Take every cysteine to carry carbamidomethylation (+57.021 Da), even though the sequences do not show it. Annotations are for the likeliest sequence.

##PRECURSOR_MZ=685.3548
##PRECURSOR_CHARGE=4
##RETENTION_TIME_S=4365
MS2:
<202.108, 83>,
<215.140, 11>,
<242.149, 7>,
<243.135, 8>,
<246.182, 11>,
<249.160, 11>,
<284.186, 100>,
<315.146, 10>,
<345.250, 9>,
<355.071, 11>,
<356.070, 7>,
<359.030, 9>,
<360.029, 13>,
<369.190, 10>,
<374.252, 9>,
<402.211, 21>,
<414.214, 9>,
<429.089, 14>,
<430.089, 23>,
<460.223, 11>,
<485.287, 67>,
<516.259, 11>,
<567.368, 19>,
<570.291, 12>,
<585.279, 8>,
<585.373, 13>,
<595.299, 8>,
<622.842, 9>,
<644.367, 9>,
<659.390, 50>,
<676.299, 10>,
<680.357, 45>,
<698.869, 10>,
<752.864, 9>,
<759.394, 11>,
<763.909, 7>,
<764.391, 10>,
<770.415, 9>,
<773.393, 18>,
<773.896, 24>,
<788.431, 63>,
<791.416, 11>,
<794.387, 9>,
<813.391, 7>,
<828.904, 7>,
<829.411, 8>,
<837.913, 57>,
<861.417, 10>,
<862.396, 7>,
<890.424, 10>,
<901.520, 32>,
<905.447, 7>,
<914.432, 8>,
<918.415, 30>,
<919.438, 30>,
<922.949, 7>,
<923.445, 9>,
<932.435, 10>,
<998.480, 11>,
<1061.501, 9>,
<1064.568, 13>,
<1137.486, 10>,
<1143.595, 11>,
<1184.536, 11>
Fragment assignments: y2 +VK = 246.182, y3 +V = 345.250, y6 +GAW = 659.390, y7 +E = 788.431, y8 +L = 901.520, y9 +Y = 1064.568, b11 2+ = 622.842, b12 2+ +D = 680.357, b13 2+ +W = 773.393, b14 2+ +E = 837.913, b15 2+ +Y = 919.438, y7-H2O = 770.415, b13-H2O 2+ = 764.391, b14-H2O 2+ = 828.904, b14-NH3 2+ = 829.411, int(GAW) = 315.146, int(GAWV) = 414.214, b13 2+ M+1 = 773.896
Peptide call: AVKFTAQRENVDWEYLEGAWVVK 0.90
Modified residues: none; Theoretical neutral mass: 2737.3864 Da; Error: +1.3 ppm; Source protein: Adhesin domain-containing protein (Esi_0024_0144, D8LJ91); Position in protein: 248-270

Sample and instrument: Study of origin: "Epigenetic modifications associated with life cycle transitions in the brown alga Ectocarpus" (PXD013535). The sample was taken from Ectocarpus siliculosus. Conditions of this sample: strain: Ec32; material: histones from isolated nuclei; extract: acid-extracted histones, SDS-PAGE gel band, protease digest. Proteins were cut into peptides with trypsin. Spectra from Q Exactive HF-X, fragmentation method HCD.